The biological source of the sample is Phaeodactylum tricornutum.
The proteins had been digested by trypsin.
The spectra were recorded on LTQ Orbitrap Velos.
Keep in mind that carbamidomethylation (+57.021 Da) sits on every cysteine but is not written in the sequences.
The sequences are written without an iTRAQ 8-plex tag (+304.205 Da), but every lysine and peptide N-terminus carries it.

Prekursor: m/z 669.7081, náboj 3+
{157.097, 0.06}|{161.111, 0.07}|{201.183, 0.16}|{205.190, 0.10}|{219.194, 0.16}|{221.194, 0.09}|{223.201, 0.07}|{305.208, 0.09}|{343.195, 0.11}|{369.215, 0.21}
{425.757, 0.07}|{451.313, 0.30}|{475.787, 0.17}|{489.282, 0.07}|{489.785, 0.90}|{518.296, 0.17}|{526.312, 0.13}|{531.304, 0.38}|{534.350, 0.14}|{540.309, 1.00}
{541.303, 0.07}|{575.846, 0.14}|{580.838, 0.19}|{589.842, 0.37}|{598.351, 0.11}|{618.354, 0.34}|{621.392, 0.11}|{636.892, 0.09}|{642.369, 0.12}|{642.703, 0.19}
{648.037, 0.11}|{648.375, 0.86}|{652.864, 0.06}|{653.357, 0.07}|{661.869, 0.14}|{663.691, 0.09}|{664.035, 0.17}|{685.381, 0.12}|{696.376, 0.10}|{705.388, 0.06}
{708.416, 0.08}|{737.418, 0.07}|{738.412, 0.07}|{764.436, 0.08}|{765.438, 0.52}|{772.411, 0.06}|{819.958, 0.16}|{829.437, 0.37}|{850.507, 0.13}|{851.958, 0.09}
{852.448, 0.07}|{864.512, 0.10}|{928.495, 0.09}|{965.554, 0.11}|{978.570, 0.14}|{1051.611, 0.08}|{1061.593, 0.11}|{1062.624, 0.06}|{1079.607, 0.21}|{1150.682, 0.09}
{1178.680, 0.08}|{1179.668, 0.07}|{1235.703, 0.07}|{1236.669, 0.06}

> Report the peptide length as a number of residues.
It contains 12 residues.

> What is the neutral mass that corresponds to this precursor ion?
In daltons, 2006.102, from (m/z − 1.00728) × 3.

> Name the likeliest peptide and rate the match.
  RFEIQTVGSSM(+15.99)K (very high)

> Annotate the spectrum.
157.097 (internal-VG), 343.195 (y3++), 369.215 (b3++), 425.757 (b4++), 451.313 (y1), 489.785 (b5++), 531.304 (b6-H2O++), 534.350 (y2-CH4SO), 540.309 (b6++), 580.838 (b7-H2O++), 589.842 (b7++), 598.351 (y2), 618.354 (b8++), 648.375 (precursor-CH4SO+++), 652.864 (b9-H2O++), 653.357 (b9-NH3++), 661.869 (b9++), 664.035 (precursor-NH3+++), 685.381 (y3), 696.376 (b10-H2O++), 705.388 (b10++), 708.416 (y4-CH4SO), 737.418 (b3), 765.438 (y5-CH4SO), 772.411 (y4), 829.437 (y5), 850.507 (b4), 928.495 (y6), 965.554 (y7-CH4SO), 978.570 (b5), 1051.611 (a6), 1061.593 (b6-H2O), 1079.607 (b6), 1150.682 (a7), 1178.680 (b7), 1235.703 (b8)

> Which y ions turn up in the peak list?
y1, y2, y3, y4, y5 and y6.

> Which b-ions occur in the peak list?
b3, b4, b5, b6, b7, b8, b9 and b10.